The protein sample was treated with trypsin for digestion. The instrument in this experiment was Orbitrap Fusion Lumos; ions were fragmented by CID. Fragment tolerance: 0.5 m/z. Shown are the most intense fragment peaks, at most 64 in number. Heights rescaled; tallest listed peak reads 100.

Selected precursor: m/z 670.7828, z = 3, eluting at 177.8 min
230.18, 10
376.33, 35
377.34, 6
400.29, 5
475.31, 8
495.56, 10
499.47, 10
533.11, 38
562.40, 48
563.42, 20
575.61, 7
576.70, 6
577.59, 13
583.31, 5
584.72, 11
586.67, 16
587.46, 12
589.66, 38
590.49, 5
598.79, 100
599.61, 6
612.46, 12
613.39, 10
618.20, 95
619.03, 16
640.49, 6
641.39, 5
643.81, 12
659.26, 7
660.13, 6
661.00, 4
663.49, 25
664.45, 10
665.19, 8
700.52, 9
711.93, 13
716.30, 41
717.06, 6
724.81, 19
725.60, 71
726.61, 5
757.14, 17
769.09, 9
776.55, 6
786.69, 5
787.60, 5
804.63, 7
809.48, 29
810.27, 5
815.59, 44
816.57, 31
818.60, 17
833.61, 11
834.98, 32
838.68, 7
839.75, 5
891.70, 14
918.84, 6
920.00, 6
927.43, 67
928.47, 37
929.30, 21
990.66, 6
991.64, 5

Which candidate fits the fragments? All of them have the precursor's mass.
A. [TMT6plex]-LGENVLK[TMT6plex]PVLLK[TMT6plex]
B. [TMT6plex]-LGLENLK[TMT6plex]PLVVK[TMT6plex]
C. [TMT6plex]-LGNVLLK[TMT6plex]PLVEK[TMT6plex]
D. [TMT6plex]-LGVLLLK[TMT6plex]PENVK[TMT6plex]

Best fit: D
Matched b and y ions per candidate: 4 for A, 4 for B, 9 for C and 14 for D.

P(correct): 99%
Explained peaks: 598.79 -> b7^2, 725.60 -> b5, 815.59 -> y5, 589.66 -> y3, 376.33 -> y1, 834.98 -> y11^2, 711.93 -> b9^2, 612.46 -> b4, 643.81 -> y7^2, 499.47 -> b3, 475.31 -> y2, 838.68 -> b6, 377.34 -> y1+i, 726.61 -> b5+i, 839.75 -> b6+i, 590.49 -> y3+i, 400.29 -> b2